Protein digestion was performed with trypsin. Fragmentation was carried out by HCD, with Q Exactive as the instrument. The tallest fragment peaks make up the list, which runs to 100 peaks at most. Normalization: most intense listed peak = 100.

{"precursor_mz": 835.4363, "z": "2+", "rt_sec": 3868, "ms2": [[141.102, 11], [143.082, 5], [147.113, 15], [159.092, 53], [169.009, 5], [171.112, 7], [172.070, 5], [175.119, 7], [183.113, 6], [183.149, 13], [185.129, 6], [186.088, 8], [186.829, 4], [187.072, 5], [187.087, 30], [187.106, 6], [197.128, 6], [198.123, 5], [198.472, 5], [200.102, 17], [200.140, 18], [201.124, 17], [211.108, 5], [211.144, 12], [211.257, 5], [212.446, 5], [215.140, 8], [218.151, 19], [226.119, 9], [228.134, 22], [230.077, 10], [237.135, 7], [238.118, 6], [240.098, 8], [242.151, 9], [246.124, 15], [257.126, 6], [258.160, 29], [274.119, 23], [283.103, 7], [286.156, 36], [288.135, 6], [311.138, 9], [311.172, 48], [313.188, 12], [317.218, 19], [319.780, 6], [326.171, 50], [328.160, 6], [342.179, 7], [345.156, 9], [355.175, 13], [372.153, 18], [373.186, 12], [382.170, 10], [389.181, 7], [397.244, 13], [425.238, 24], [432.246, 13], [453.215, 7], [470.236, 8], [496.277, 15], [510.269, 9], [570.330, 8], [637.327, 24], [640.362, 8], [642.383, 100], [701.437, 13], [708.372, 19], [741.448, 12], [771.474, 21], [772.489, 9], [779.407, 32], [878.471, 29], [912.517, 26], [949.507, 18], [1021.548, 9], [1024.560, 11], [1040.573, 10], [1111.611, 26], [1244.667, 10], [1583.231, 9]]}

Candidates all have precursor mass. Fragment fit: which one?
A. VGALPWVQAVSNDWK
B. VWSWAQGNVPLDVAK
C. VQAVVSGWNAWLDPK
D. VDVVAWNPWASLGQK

B, that is, VWSWAQGNVPLDVAK. How many b and y ions match? 2 for A, 11 for B, 2 for C and 1 for D.

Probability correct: 99%
Fragment ions: 147.113 -> y1, 159.092 -> W immonium, 200.140 -> y2-H2O, 201.124 -> y2-NH3, 218.151 -> y2, 257.126 -> int AQG, 258.160 -> a2, 286.156 -> b2, 311.172 -> int NVP, 317.218 -> y3, 326.171 -> int PLD, 345.156 -> int SWA, 355.175 -> b3-H2O, 373.186 -> b3, 425.238 -> int VPLD, 432.246 -> y4, 496.277 -> int PLDVA, 642.383 -> y6, 741.448 -> y7, 912.517 -> y9, 1040.573 -> y10, 1111.611 -> y11